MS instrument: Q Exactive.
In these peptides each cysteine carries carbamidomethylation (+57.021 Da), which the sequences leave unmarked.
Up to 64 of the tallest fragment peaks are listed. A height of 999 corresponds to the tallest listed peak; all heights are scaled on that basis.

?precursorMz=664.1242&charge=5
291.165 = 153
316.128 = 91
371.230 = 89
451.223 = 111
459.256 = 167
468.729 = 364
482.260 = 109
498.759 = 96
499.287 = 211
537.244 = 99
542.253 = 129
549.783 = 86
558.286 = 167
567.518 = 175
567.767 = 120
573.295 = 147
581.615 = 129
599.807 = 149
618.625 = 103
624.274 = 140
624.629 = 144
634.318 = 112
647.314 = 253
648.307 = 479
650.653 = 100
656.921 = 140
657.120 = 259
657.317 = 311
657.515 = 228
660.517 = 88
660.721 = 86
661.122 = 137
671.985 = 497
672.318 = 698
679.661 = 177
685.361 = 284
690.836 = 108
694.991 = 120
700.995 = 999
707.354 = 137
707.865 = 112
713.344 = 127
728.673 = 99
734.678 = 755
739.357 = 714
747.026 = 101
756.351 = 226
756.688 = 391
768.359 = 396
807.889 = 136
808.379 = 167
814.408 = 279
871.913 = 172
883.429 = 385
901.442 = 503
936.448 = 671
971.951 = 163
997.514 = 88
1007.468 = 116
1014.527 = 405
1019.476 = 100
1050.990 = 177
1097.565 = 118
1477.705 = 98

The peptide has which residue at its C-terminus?
It is lysine (K).

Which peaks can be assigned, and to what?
{"291.165": "y3 +SGK", "459.256": "y5 +PA", "573.295": "y6 +N", "936.448": "y9 +PHE", "468.729": "y9²⁺", "542.253": "y10²⁺ +M(ox)", "647.314": "y12²⁺ +PL", "690.836": "y13²⁺ +S", "1477.705": "y14 +P", "739.357": "y14²⁺", "807.889": "y15²⁺ +H", "871.913": "y17²⁺ +GA", "581.615": "y17³⁺", "624.629": "y18³⁺ +E", "971.951": "y19²⁺ +A", "648.307": "y19³⁺", "1007.468": "y20²⁺ +A", "671.985": "y20³⁺", "1050.990": "y21²⁺ +S", "700.995": "y21³⁺", "734.678": "y22³⁺ +T", "768.359": "y23³⁺ +T", "371.230": "b3 +KEI", "499.287": "b4 +Q", "685.361": "b5 +W", "814.408": "b6 +E", "901.442": "b7 +S", "451.223": "b7²⁺", "1014.527": "b8 +L", "558.286": "b9²⁺ +T", "1019.476": "y10-CH4SO", "707.354": "y14-CH4SO²⁺", "482.260": "b4-NH3", "883.429": "b7-H2O", "498.759": "b8-H2O²⁺", "1097.565": "b9-H2O", "549.783": "b9-NH3²⁺", "599.807": "b10-H2O²⁺", "660.517": "parent-H2O⁵⁺", "660.721": "parent-NH3⁵⁺", "316.128": "internal WE", "672.318": "y20³⁺+i", "707.865": "y14-CH4SO²⁺+i", "808.379": "y15²⁺+i"}

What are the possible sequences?
KEIQWESLTTSAAEGAHPSPLM(ox)PHENPASGK
Probability correct: 99%

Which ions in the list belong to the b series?
b3, b4, b5, b6, b7, b8 and b9.

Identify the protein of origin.
G-protein coupled receptor 143 (GPR143, P51810), residues 325 to 355.

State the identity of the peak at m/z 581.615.
That's y17³⁺ at m/z 581.615, in other words the last 17 residues (GAHPSPLMPHENPASGK), charge 3+.